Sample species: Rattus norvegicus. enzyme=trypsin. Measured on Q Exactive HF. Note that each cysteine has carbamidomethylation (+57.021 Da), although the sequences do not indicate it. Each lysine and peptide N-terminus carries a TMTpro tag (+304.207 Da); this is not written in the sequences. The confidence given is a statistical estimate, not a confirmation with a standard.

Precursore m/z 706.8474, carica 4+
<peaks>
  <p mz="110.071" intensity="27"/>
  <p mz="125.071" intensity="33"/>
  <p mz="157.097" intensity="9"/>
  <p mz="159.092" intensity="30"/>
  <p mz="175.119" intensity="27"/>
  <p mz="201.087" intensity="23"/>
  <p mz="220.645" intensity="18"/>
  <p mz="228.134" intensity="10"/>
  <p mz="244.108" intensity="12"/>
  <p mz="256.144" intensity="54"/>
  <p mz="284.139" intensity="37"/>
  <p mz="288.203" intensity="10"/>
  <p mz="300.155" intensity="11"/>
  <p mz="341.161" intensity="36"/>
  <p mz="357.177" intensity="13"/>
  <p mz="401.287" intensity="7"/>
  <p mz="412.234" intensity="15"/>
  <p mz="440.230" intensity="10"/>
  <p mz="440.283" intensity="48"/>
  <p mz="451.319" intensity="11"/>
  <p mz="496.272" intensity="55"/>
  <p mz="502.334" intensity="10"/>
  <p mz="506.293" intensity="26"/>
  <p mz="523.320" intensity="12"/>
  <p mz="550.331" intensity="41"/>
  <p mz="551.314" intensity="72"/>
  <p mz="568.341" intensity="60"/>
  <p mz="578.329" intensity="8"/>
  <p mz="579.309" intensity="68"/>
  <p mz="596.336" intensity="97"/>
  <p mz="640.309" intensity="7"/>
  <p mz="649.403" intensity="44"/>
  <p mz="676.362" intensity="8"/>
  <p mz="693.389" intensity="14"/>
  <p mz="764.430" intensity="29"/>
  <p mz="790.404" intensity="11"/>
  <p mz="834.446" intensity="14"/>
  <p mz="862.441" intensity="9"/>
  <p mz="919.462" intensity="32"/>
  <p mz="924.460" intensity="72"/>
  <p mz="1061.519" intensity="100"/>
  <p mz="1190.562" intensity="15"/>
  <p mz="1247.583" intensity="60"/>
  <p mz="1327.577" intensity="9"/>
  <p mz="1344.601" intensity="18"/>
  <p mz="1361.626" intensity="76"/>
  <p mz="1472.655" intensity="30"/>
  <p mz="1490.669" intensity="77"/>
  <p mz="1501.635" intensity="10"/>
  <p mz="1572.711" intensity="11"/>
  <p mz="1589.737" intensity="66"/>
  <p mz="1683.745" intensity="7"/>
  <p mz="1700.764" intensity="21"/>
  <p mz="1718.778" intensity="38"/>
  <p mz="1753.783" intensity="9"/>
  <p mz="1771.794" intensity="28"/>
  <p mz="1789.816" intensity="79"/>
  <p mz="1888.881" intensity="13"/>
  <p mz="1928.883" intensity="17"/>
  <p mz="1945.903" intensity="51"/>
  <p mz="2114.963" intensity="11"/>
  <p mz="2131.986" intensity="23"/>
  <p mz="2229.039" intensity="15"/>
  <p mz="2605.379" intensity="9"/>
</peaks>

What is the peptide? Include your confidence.
1. QYPWGVAEVENGEHCDFTILR (prob. 99%)

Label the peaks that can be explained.
110.071: immonium H, 157.097: internal-GV, 159.092: immonium W, 175.119: y1, 201.087: internal-AE, 228.134: internal-GVA, 244.108: internal-WG, 256.144: internal-PW-CO, 284.139: internal-PW, 288.203: y2, 300.155: internal-VAE, 341.161: internal-PWG, 357.177: internal-GVAE, 401.287: y3, 440.230: internal-PWGV, 502.334: y4, 568.341: a2, 578.329: b2-H2O, 579.309: b2-NH3, 596.336: b2, 640.309: internal-PWGVAE, 649.403: y5, 676.362: b3-NH3, 693.389: b3, 764.430: y6, 862.441: b4-NH3, 919.462: b5-NH3, 924.460: y7, 1061.519: y8, 1190.562: y9, 1247.583: y10, 1344.601: y11-NH3, 1361.626: y11, 1472.655: y12-H2O, 1490.669: y12, 1572.711: y13-NH3, 1589.737: y13, 1700.764: y14-H2O, 1718.778: y14, 1771.794: y15-H2O, 1789.816: y15, 1888.881: y16, 1928.883: y17-NH3, 1945.903: y17, 2114.963: y18-NH3, 2131.986: y18, 2229.039: y19